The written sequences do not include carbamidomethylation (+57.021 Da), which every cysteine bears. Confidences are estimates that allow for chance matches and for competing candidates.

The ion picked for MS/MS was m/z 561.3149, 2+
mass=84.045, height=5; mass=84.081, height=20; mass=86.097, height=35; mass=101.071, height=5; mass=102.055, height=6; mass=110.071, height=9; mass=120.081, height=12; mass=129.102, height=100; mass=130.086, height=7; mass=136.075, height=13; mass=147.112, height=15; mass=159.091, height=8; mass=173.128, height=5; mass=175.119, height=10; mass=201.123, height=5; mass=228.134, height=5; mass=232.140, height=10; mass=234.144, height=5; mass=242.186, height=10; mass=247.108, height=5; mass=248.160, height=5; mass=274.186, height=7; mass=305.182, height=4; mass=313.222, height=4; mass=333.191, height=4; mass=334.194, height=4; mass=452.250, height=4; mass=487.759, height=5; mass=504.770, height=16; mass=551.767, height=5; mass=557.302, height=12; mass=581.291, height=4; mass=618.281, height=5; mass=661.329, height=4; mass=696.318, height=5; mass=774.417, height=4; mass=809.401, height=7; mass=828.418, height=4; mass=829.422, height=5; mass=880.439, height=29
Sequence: IKALDEFASK
Posterior probability: 99%
Mods: none | Elemental formula: C51H84N12O16 | Calculated mass: 1120.6128 Da | Precursor error: +2.2 ppm | Backbone bonds with an ion: 9 of 9 | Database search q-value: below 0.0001 | Measured neutral mass: 1120.615 Da
Explained peaks: immonium E-H2O (84.045); immonium K-NH3 (84.081); immonium L/I (86.097); immonium E (102.055); immonium F (120.081); y1-H2O+ (129.102); y1-NH3+ (130.086); y1+ (147.112); y2+ (234.144); b2+ (242.186); y3+ (305.182); b3+ (313.222); y4+ (452.250); y9++ (504.770); y5+ (581.291); y6+ (696.318); y7+ (809.401); y8+ (880.439)

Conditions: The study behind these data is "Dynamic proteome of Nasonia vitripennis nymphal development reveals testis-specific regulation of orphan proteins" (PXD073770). The sample was obtained from Nasonia vitripennis. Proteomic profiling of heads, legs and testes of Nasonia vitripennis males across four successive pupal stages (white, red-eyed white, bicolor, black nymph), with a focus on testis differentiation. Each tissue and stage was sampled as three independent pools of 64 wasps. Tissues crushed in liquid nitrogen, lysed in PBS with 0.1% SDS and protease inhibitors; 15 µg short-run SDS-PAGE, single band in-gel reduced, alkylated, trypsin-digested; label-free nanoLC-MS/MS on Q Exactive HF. Digestion enzyme: trypsin. Analysis was carried out on Q Exactive HF.